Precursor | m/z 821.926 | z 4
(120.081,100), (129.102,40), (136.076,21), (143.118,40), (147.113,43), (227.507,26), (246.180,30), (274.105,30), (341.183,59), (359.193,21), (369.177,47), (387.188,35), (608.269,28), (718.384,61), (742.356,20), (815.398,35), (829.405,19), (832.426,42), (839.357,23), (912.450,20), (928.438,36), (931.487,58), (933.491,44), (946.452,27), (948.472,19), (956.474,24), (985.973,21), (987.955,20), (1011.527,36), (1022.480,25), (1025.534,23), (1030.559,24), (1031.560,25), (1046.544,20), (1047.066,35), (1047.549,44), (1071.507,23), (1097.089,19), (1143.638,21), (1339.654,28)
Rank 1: ESGIVSTGNTFVAGVGAGITEAVLVVNPM(+15.99)EVVK with an aluminium ion in place of three protons (+23.958 Da); the site is not settled
How sure: 40%
Observed mass: 3283.675 Da
Fragment matches:
- immonium F, 120.081
- y1-18, 129.102
- y1, 147.113
- y2, 246.180
- b3, 274.105
- a4, 359.193
- b4-18, 369.177
- b4, 387.188
- y6, 718.384
- y7-17, 815.398
- y7, 832.426
- b10-18, 928.438
- y8, 931.487
- y18^2, 933.491
- b10, 946.452
- y20^2, 1011.527
- y9, 1030.559
- y9 13C, 1031.560
- y21^2, 1047.066
- y10, 1143.638

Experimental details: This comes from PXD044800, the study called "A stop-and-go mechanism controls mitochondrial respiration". The specimen is from Saccharomyces cerevisiae. Recorded for this sample: material: mitochondria. The proteins were cleaved with trypsin. Tandem mass spectra were obtained on Orbitrap Exploris 480.